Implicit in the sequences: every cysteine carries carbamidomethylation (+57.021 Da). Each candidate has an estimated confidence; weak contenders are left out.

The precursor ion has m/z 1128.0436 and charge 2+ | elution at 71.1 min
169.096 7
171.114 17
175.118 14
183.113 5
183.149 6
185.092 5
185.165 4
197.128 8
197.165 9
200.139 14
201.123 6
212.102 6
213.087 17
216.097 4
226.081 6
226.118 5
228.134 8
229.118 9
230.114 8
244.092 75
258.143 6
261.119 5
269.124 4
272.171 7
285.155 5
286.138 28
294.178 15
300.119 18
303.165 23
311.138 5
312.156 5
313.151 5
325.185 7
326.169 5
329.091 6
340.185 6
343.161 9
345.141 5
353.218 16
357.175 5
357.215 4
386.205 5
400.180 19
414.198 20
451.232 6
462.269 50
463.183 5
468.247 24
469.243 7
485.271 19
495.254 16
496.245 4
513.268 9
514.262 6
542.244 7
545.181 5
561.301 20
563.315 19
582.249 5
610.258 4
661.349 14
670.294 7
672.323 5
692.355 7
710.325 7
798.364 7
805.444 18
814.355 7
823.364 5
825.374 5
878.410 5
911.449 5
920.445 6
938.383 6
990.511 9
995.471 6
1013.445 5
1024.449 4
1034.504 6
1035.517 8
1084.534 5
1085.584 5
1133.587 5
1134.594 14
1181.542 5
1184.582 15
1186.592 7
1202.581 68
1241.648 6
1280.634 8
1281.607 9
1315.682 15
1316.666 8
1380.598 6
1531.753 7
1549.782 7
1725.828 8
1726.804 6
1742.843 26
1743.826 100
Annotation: 294.178 y2 +FK, 462.269 y4 +PA, 563.315 y5 +T, 692.355 y6 +E, 805.444 y7 +L, 1034.504 y9 +ND, 1133.587 y10 +V, 1280.634 y11 +F, 1742.843 y15, 171.114 b2 +GI, 286.138 b3 +D, 414.198 b4 +Q, 513.268 b5 +V, 1725.828 y15-NH3, 495.254 b5-H2O, 496.245 b5-NH3, 258.143 a3, 485.271 a5, 300.119 int. PDS, 312.156 int. VPD, 325.185 int. QVP, 343.161 int. DQV, 357.175 int. IDQ, 463.183 int. PDSY
Assignment: GIDQVPDSYFVNDLETPAFK, very high, 99%
Modified residues: none | Mass error: -3.0 ppm | Matched intensity: 29% | Backbone bonds with an ion: 12 of 19 | Residues the ladder does not order: G1-I2, P6-Y9, N12-D13, P17-A18, F19-K20

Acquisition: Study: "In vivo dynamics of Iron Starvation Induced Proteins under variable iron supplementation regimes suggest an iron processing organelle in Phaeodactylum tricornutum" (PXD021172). The analysed material came from Phaeodactylum tricornutum. Proteins were subjected to digestion with trypsin. The instrument was Q Exactive Plus.